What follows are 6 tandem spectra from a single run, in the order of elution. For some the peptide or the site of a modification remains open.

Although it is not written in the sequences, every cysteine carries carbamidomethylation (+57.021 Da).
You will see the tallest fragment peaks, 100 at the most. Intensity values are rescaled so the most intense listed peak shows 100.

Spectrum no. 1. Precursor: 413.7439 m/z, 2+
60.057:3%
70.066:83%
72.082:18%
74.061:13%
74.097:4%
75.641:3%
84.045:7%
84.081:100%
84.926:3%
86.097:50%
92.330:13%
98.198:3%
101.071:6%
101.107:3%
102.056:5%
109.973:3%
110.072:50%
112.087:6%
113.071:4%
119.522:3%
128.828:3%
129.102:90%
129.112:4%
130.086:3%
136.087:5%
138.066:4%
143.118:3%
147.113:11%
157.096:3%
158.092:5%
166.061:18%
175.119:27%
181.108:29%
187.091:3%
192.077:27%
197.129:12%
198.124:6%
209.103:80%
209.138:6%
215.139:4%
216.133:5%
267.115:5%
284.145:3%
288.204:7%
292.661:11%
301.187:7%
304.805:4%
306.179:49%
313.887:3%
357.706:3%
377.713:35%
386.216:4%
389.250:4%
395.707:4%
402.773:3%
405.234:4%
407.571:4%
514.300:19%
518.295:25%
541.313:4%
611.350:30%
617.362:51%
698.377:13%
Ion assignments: [(175.119, "y1 +R"), (288.204, "y2 +L"), (514.300, "y4 +PE"), (611.350, "y5 +P"), (306.179, "y5(2+)"), (698.377, "y6 +S"), (216.133, "b2 +KS"), (158.092, "y1-NH3"), (198.124, "b2-H2O"), (101.107, "a1"), (405.234, "parent-NH3(2+)"), (70.066, "immonium P"), (84.045, "immonium E-H2O"), (84.081, "immonium K-NH3"), (86.097, "immonium L/I"), (102.056, "immonium E"), (112.087, "immonium R-NH3"), (129.112, "immonium R")]
ID: KSPPELR
Confidence: almost certain
Calculated monoisotopic mass: 825.4709 Da
Share of listed intensity explained: 41%
Taxon: Mus musculus

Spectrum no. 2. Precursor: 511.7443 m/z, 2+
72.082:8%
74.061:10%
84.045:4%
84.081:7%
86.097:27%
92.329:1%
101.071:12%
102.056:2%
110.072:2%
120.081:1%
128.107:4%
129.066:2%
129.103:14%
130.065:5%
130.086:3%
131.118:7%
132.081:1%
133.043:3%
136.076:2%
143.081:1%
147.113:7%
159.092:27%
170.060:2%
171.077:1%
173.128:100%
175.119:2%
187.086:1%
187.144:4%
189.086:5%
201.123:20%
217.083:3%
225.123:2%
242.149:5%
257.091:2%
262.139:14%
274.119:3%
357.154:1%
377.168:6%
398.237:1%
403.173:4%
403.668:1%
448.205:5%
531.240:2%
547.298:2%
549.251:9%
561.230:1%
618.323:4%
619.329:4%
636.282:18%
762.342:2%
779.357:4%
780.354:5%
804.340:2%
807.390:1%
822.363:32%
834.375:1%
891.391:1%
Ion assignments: [(147.113, "y1 +K"), (262.139, "y2 +D"), (377.168, "y3 +D"), (448.205, "y4 +A"), (549.251, "y5 +T"), (636.282, "y6 +S"), (822.363, "y7 +W"), (201.123, "b2 +TV"), (129.103, "y1-H2O"), (130.086, "y1-NH3"), (531.240, "y5-H2O"), (403.173, "y7-NH3(2+)"), (74.061, "a1"), (173.128, "a2"), (171.077, "internal-ST-H2O"), (189.086, "internal-ST"), (274.119, "internal-WS"), (72.082, "immonium V"), (84.081, "immonium K-NH3"), (159.092, "immonium W")]
ID: TVWSTADDK
Confidence: almost certain
Calculated monoisotopic mass: 1021.4716 Da
Share of listed intensity explained: 70%
Taxon: Mus musculus

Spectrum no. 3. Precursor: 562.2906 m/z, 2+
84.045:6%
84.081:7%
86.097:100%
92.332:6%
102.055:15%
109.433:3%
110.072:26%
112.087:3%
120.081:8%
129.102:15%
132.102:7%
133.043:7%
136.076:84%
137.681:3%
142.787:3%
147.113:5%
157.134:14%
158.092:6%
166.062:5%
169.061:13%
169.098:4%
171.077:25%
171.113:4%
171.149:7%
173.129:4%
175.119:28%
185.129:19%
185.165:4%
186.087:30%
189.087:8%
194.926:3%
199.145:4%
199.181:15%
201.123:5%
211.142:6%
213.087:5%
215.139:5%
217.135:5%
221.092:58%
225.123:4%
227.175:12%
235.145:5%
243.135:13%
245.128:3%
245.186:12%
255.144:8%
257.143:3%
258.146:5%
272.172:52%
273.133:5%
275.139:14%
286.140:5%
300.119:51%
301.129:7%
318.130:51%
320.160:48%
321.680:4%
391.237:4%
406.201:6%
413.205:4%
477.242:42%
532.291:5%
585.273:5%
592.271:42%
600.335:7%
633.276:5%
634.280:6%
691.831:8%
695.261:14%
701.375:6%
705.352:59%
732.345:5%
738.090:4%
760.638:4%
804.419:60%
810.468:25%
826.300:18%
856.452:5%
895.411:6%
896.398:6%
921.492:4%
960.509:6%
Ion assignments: [(175.119, "y1 +R"), (406.201, "y4 +GSS"), (477.242, "y5 +A"), (592.271, "y6 +D"), (705.352, "y7 +L"), (804.419, "y8 +V"), (960.509, "y10 +GV"), (221.092, "b2 +YG"), (320.160, "b3 +V"), (158.092, "y1-NH3"), (245.128, "y2-NH3"), (171.149, "internal-VV-CO"), (199.145, "internal-VV"), (86.097, "immonium L/I"), (112.087, "immonium R-NH3"), (136.076, "immonium Y")]
ID: YGVVLDAGSSR
Confidence: almost certain
Calculated monoisotopic mass: 1122.5669 Da
Share of listed intensity explained: 45%
Taxon: Mus musculus

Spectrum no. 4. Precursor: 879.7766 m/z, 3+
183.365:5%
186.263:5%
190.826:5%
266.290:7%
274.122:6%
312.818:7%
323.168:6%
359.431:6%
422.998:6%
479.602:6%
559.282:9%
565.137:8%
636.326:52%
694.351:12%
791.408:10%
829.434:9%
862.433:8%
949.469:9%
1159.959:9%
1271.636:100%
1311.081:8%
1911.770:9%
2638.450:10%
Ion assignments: [(791.408, "y9"), (862.433, "y10 +A"), (949.469, "y11 +S"), (559.282, "y13(2+) +PA"), (1271.636, "y15 +PG"), (636.326, "y15(2+)"), (274.122, "b2 +CL")]
ID: CLQLGTPGSGPAAGVPGPASASGLSAGSGR
Confidence: about even

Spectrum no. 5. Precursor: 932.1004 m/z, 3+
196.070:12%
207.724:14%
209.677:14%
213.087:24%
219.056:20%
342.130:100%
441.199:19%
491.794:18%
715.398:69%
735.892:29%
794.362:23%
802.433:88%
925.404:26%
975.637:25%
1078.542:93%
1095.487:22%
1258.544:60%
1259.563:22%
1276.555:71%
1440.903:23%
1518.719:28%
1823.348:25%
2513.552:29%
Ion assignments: [(715.398, "y7"), (802.433, "y8 +S"), (1078.542, "y10 +FE"), (1518.719, "y14"), (794.362, "b7"), (925.404, "b8 +M"), (1276.555, "b11 +STY"), (1095.487, "b10-H2O"), (1258.544, "b11-H2O"), (213.087, "internal-PD"), (342.130, "internal-PDE"), (441.199, "internal-PDEV")]
ID: EGVLHEEMSTYPDEVFESPSEAALK
Confidence: highly likely
Calculated monoisotopic mass: 2793.2691 Da
Share of listed intensity explained: 73%
Taxon: Mus musculus

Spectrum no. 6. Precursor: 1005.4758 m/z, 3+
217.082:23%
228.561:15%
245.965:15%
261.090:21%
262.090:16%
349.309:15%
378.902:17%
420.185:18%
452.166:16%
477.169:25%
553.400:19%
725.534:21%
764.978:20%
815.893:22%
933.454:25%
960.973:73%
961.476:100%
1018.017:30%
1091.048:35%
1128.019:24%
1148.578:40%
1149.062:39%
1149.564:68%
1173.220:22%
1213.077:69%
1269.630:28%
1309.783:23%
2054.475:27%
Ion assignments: [(960.973, "y16(2+)"), (1091.048, "y18(2+) +FI"), (1148.578, "y19(2+) +D"), (1213.077, "y20(2+) +E"), (1269.630, "y21(2+) +L"), (933.454, "y23(3+) +ME"), (217.082, "b2 +TD"), (477.169, "b4 +ME"), (961.476, "y16(2+)+i")]
ID: TDMELEDFIGVGSMYENWQVERPLR
Confidence: highly likely
Calculated monoisotopic mass: 3013.3950 Da
Share of listed intensity explained: 48%
Taxon: Mus musculus

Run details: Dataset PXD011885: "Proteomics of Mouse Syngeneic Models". Organism: Mus musculus. Experimental condition: strain: 4T1; tumor type: breast cancer; extract: membrane-enriched fraction. The proteins were cleaved with trypsin. The measurements used Q Exactive as the mass spectrometer and HCD for fragmentation.